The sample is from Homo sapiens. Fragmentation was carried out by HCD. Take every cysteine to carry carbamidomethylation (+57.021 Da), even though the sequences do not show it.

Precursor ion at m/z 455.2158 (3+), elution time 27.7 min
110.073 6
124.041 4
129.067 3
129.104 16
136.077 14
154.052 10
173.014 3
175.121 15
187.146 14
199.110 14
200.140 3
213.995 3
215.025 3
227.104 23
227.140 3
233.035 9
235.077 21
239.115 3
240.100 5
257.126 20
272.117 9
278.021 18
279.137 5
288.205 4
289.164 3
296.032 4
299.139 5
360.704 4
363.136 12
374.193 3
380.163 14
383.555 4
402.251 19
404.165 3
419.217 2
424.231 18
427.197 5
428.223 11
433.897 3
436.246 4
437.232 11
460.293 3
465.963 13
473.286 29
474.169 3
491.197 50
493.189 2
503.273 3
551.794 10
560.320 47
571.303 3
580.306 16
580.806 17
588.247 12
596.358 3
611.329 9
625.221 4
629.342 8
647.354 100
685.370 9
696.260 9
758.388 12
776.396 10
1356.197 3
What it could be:
1. SM(ox)QQPESSANIR (99%)
Modifications: oxidation on M2 | Elemental formula: C53H90N18O22S | Calculated mass: 1362.6198 Da | Error: +4.2 ppm | From protein: Fc receptor-like protein 2 (FCRL2, Q96LA5) | Observed mass: 1362.626 Da
Peak annotations: 175.121 y1, 199.110 int(PE-CO), 227.104 int(PE), 235.077 b2, 257.126 int(QQ), 288.205 y2, 299.139 b3-CH4SO, 363.136 b3, 402.251 y3, 404.165 int(M(ox)QQ), 427.197 b4-CH4SO, 428.223 y8-H2O++, 437.232 y8++, 473.286 y4, 474.169 b4-NH3, 491.197 b4, 560.320 y5, 588.247 b5, 629.342 y6-H2O, 647.354 y6, 758.388 y7-H2O, 776.396 y7